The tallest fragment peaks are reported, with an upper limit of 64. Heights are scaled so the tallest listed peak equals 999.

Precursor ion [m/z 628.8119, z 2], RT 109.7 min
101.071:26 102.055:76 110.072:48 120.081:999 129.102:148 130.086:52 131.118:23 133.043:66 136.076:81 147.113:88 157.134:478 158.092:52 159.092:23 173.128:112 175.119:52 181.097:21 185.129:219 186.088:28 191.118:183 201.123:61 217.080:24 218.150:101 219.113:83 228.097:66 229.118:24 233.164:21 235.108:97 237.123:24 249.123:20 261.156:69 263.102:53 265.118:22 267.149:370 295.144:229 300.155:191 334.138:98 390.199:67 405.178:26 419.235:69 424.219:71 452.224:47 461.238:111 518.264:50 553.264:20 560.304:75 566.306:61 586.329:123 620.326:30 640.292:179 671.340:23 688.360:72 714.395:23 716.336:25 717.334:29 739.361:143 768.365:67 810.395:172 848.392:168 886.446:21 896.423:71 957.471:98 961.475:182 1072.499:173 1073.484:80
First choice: ALDFAVSEYNK - very high, 99%
Modified residues: none; Chemical formula: C57H85N13O19; Precursor mass error: +0.6 ppm; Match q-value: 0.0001; Protein match: Cystatin-C (CST3, O19092); Protein positions: 52-62; Protein's organism: Macaca mulatta; Observed mass: 1255.609 Da; Stretches of unproven order: A1-L2
Annotation: 120.081 is imm. F, 157.134 is a2, 185.129 is b2, 300.155 is b3, 191.118 is internal FA-CO, 640.292 is y5, 1072.499 is y9, 810.395 is y7, 129.102 is y1-H2O, 739.361 is y6, 334.138 is internal DFA, 957.471 is y8, 235.108 is internal DF-CO, 147.113 is y1, 219.113 is internal FA, 136.076 is imm. Y, 102.055 is imm. E, 424.219 is y3, 261.156 is y2, 201.123 is internal LD-CO, 263.102 is internal DF, 130.086 is y1-NH3, 518.264 is b5, 217.080 is internal SE, 229.118 is internal LD, 553.264 is y4

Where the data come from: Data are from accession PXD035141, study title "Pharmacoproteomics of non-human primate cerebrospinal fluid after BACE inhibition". Sample origin: Macaca mulatta. Recorded for this sample: material: cerebrospinal fluid. Proteins were proteolysed with trypsin. MS/MS on Q Exactive, fragmentation by HCD.